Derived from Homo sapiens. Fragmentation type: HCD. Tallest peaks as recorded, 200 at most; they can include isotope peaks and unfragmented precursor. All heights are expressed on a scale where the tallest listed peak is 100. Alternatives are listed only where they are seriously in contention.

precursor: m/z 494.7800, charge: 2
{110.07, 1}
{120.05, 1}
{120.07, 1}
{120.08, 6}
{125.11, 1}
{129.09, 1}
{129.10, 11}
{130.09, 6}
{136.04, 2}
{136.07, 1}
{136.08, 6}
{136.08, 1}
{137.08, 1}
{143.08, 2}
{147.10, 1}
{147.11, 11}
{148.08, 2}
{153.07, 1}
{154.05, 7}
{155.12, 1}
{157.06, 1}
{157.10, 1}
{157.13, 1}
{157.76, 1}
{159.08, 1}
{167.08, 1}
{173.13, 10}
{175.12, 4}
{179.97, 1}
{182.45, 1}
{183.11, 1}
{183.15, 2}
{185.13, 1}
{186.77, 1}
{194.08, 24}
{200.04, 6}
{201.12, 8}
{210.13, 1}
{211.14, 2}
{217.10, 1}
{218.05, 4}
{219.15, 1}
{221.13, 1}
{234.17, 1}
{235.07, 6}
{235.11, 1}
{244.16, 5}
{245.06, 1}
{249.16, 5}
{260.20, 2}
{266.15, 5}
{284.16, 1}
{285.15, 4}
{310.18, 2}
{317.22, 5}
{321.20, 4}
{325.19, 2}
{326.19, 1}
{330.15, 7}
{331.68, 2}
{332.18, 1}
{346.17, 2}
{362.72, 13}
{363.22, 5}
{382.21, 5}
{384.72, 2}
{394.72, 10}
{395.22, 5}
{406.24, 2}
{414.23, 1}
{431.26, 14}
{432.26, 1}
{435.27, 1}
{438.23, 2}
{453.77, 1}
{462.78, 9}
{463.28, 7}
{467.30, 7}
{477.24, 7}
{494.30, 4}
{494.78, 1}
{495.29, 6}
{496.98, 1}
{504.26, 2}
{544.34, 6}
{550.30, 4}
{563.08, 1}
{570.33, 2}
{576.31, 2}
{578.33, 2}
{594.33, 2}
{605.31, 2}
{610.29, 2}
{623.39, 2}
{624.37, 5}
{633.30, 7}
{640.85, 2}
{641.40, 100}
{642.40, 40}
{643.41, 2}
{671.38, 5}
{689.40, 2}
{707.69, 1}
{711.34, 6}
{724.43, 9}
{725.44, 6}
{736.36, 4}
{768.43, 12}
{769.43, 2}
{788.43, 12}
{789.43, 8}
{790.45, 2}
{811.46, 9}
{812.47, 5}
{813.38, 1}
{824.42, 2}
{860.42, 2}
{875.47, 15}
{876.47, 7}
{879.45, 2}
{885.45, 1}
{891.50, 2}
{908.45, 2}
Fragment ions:
* 147.11 = y1 +K
* 260.20 = y2 +L
* 317.22 = y3 +G
* 431.26 = y4 +N
* 544.34 = y5 +L
* 641.40 = y6 +P
* 321.20 = y6++
* 788.43 = y7 +M[+15.9949]
* 394.72 = y7++
* 875.47 = y8 +S
* 438.23 = y8++
* 201.12 = b2 +LS
* 129.10 = y1-H2O
* 130.09 = y1-NH3
* 414.23 = y4-NH3
* 624.37 = y6-NH3
* 724.43 = y7-CH4SO
* 362.72 = y7-CH4SO++
* 811.46 = y8-CH4SO
* 406.24 = y8-CH4SO++
* 183.11 = b2-H2O
* 284.16 = b3-CH4SO
* 330.15 = b3-H2O
* 494.30 = b5-CH4SO
* 173.13 = a2
* 462.78 = parent-CH4SO++
* 494.78 = parent++
* 183.15 = PL-CO internal
* 211.14 = PL internal
* 235.07 = SM[+15.9949] internal
* 285.15 = LNG internal
* 325.19 = PLN internal
* 382.21 = PLNG internal
* 495.29 = PLNGL internal
* 326.19 = PLN internal isotope
* 363.22 = y7-CH4SO++ isotope
* 395.22 = y7++ isotope
* 432.26 = y4 isotope
* 463.28 = parent-CH4SO++ isotope
* 642.40 = y6 isotope
* 643.41 = y6 2nd isotope
* 725.44 = y7-CH4SO isotope
* 789.43 = y7 isotope
* 812.47 = y8-CH4SO isotope
* 876.47 = y8 isotope
Sequence: LSM[+15.9949]PLNGLK (99%)
PTMs: oxidation on M3
Theoretical neutral mass: 987.5423 Da
Error: +3.2 ppm
Bond coverage: 8 of 8
Species: Homo sapiens